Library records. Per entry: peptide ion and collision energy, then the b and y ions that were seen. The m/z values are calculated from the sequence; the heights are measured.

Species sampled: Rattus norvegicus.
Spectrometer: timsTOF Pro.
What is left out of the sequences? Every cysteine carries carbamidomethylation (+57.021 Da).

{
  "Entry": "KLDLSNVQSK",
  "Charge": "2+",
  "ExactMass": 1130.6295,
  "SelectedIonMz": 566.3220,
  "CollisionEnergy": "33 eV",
  "data": [[890.4578, 10000, "y8"], [775.4308, 7422, "y7"], [362.2034, 5181, "y3"], [575.3148, 4514, "y5"], [1003.5419, 4333, "y9"], [671.3723, 4031, "b6"], [461.2718, 3999, "y4"], [770.4407, 3999, "b7"], [662.3468, 3879, "y6"], [357.2133, 3848, "b3"], [234.1448, 2969, "y2"], [470.2973, 2727, "b4"], [898.4993, 2698, "b8"], [242.1863, 2455, "b2"], [557.3293, 1818, "b5"], [985.5313, 1333, "b9"]]
}

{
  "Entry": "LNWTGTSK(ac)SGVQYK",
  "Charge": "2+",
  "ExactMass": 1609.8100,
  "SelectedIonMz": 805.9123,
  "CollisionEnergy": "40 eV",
  "data": [[1039.5419, 10000, "y9"], [1074.5215, 8384, "b10"], [438.2347, 7979, "y3"], [228.1343, 7676, "b2"], [414.2136, 6968, "b3"], [1096.5634, 6768, "y10"], [1197.6110, 6665, "y11"], [310.1761, 6567, "y2"], [851.4622, 4749, "y7"], [681.3566, 4646, "y6"], [1173.5898, 4343, "b11"], [673.3304, 4243, "b6"], [515.2612, 3838, "b4"], [1383.6903, 3535, "y12"], [572.2827, 3435, "b5"], [537.3031, 3232, "y4"], [594.3246, 1515, "y5"], [938.4942, 1010, "y8"]]
}

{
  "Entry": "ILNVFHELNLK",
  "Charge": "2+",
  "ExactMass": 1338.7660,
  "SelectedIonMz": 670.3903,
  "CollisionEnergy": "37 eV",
  "data": [[341.2183, 10000, "b3"], [227.1754, 7539, "b2"], [587.3552, 5820, "b5"], [900.4938, 5225, "y7"], [753.4254, 5000, "y6"], [1113.6051, 4626, "y9"], [1226.6892, 4626, "y10"], [374.2398, 4478, "y3"], [260.1969, 4402, "y2"], [616.3665, 3433, "y5"], [999.5622, 3433, "y8"], [853.4567, 2986, "b7"], [966.5407, 2837, "b8"], [487.3239, 2612, "y4"], [1193.6677, 2388, "b10"], [1080.5836, 2164, "b9"], [440.2867, 1493, "b4"]]
}

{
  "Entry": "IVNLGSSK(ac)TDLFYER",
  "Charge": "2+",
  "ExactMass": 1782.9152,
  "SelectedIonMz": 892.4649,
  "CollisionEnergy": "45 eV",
  "data": [[327.2027, 10000, "b3"], [440.2867, 6777, "b4"], [213.1598, 4570, "b2"], [943.4520, 3999, "y7"], [467.2249, 3633, "y3"], [727.3774, 3591, "y5"], [614.2933, 3103, "y4"], [1200.5895, 2693, "y9"], [584.3402, 2245, "b6"], [842.4043, 2205, "y6"], [1287.6216, 2205, "y10"], [497.3082, 1837, "b5"], [942.5255, 1837, "b9"], [1344.6431, 1796, "y11"], [304.1616, 1755, "y2"], [1317.7048, 1674, "b12"], [671.3723, 1632, "b7"], [1571.7700, 1388, "y13"], [1457.7271, 1224, "y12"], [1113.5575, 1143, "y8"], [841.4778, 939, "b8"], [1057.5524, 531, "b10"]]
}

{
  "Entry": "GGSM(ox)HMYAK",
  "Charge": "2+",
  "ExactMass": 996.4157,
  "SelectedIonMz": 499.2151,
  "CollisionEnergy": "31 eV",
  "data": [[218.1499, 10000, "y2"], [617.2170, 9019, "b6"], [381.2133, 7319, "y3"], [512.2537, 6069, "y4"], [796.3480, 5894, "y6"], [649.3126, 4910, "y5"], [780.2803, 4822, "b7"], [486.1765, 4106, "b5"], [883.3801, 4019, "y7"], [851.3174, 3481, "b8"], [940.4016, 893, "y8"]]
}

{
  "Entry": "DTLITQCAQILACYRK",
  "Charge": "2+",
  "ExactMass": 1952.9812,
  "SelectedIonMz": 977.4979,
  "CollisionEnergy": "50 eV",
  "data": [[810.4291, 10000, "y6"], [330.1660, 8335, "b3"], [672.3563, 6499, "b6"], [1122.6089, 5669, "y9"], [443.2500, 4834, "b4"], [1410.6980, 4167, "y11"], [626.3079, 3916, "y4"], [903.4241, 3667, "b8"], [1511.7457, 2749, "y12"], [832.3870, 2500, "b7"], [1051.5717, 1917, "y8"], [544.2977, 917, "b5"], [923.5131, 917, "y7"], [1282.6395, 833, "y10"], [697.3450, 750, "y5"]]
}

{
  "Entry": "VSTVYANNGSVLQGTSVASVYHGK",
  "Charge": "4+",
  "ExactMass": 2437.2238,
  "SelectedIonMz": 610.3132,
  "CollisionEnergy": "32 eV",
  "data": [[761.3940, 10000, "y7"], [690.3569, 9927, "y6"], [766.9070, 8530, "y15 2+"], [617.3148, 7866, "y12 2+"], [381.2007, 7427, "y7 2+"], [550.2872, 6987, "b5"], [553.2855, 6689, "y11 2+"], [474.2509, 6616, "y9 2+"], [947.4945, 5811, "y9"], [1105.5636, 5220, "y11"], [795.4177, 5073, "y16 2+"], [621.3243, 4631, "b6"], [909.4607, 4485, "y18 2+"], [735.3672, 4192, "b7"], [852.4392, 2869, "y17 2+"], [1048.5422, 2427, "y10"], [849.4101, 2206, "b8"], [504.2565, 662, "y4"]]
}

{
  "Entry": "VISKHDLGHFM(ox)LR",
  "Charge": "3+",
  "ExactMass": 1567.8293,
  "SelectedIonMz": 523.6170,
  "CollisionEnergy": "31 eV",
  "data": [[571.2822, 10000, "y9 2+"], [678.8457, 9175, "y11 2+"], [582.3068, 7236, "y4"], [360.1865, 6118, "y5 2+"], [288.2030, 5825, "y2"], [735.3878, 5825, "y12 2+"], [680.3726, 5059, "b6"], [502.7527, 4941, "y8 2+"], [635.3297, 4941, "y10 2+"], [776.3872, 4177, "y6"], [850.4781, 3882, "b8"], [987.5370, 3882, "b9"], [494.2722, 3589, "b9 2+"], [889.4713, 3352, "y7"], [793.4567, 2764, "b7"], [719.3657, 2646, "y5"], [435.2384, 2412, "y3"], [1004.4982, 1530, "y8"], [445.2393, 1471, "y7 2+"], [1141.5571, 588, "y9"]]
}

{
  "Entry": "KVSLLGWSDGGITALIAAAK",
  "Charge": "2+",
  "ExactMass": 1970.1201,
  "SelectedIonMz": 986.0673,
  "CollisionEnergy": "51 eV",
  "data": [[1187.6631, 10000, "y13"], [360.2242, 9819, "y4"], [986.5306, 9644, "b9"], [473.3082, 9556, "y5"], [586.3923, 9375, "y6"], [758.4771, 9106, "y8"], [871.5036, 8125, "b8"], [289.1870, 7588, "y3"], [1430.7638, 6606, "y15"], [657.4294, 6069, "y7"], [1100.6310, 6069, "y12"], [218.1499, 5981, "y2"], [1373.7423, 5894, "y14"], [928.5826, 4910, "y10"], [428.2867, 4644, "b4"], [985.6041, 3840, "y11"], [1611.9105, 3394, "b16"], [541.3708, 3215, "b5"], [1498.8264, 3215, "b15"], [871.5612, 2856, "y9"], [1213.6576, 2411, "b12"], [1543.8479, 982, "y16"]]
}

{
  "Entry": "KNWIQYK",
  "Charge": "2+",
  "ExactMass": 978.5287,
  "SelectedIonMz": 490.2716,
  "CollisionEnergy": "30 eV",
  "data": [[737.3981, 10000, "y5"], [551.3188, 9863, "y4"], [851.4410, 6396, "y6"], [310.1761, 4819, "y2"], [438.2347, 3103, "y3"], [542.3085, 2438, "b4"], [833.4305, 1967, "b6"], [429.2245, 1746, "b3"], [243.1452, 1469, "b2"], [670.3671, 1246, "b5"]]
}

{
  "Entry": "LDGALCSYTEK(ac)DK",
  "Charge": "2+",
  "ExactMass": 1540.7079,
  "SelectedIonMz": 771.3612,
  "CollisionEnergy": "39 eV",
  "data": [[912.4309, 10000, "y7"], [470.2609, 7812, "b5"], [357.1768, 7749, "b4"], [662.3356, 7500, "y5"], [561.2878, 6689, "y4"], [262.1397, 6436, "y2"], [825.3989, 5874, "y6"], [1072.4615, 5625, "y8"], [981.4346, 5063, "b9"], [286.1397, 4937, "b3"], [432.2453, 3938, "y3"], [229.1183, 3625, "b2"], [717.3236, 3501, "b7"], [1256.5828, 3438, "y10"], [1428.6311, 3374, "y12"], [630.2916, 2563, "b6"], [1313.6042, 2438, "y11"], [1185.5457, 625, "y9"]]
}

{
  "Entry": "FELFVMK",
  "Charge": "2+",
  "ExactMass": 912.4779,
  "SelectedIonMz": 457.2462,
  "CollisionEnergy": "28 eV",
  "data": [[637.3742, 10000, "y5"], [524.2901, 9058, "y4"], [390.2024, 7437, "b3"], [377.2217, 5215, "y3"], [277.1183, 4700, "b2"], [766.4167, 3674, "y6"], [278.1533, 769, "y2"]]
}

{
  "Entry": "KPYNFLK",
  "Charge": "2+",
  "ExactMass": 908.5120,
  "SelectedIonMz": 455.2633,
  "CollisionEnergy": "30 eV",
  "data": [[781.4243, 10000, "y6"], [407.2653, 8223, "y3"], [389.2183, 6094, "b3"], [521.3082, 3845, "y4"], [684.3715, 3787, "y5"], [503.2613, 3254, "b4"], [650.3297, 3137, "b5"], [763.4138, 533, "b6"]]
}